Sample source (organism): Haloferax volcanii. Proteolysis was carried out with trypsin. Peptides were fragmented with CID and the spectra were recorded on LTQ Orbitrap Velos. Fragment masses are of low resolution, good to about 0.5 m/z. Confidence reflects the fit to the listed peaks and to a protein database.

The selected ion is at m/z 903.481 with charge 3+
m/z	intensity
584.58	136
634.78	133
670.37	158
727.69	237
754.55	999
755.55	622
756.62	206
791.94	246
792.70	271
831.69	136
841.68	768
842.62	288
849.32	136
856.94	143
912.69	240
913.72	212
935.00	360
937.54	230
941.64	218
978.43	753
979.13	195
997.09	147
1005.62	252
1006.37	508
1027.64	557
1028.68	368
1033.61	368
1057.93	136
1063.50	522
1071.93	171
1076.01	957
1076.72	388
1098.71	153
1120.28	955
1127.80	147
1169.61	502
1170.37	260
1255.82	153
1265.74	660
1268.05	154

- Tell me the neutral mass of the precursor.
  2707.421 Da, calculated as (m/z − 1.00728) × 3.

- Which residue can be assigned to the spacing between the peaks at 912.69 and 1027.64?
  The gap amounts to 114.95; the matching residue is aspartate (D) at residue mass 115.03.

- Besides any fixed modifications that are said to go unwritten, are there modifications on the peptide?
  No, there is none to report.

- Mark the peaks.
  y7 at 754.55, y9 +AS at 912.69, y10 +D at 1027.64, y12 +EV at 1255.82, y19^2 at 1005.62, y20^2 +D at 1063.50, y22^2 +VL at 1169.61, b8 at 941.64, b11^2 +RAV at 634.78, b12^2 +A at 670.37, b13^2 +D at 727.69, b14^2 +E at 791.94, b18^2 at 978.43, b24^2 at 1268.05, y8 or b15^2 at 841.68, y7+i at 755.55, y10+i at 1028.68

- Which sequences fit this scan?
  GWKVLDEIRAVADEVDASPAQVALR (very strong)

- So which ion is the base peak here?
  The peak at m/z 754.55 comes from y7, that is, the last 7 residues (PAQVALR), charge 1+.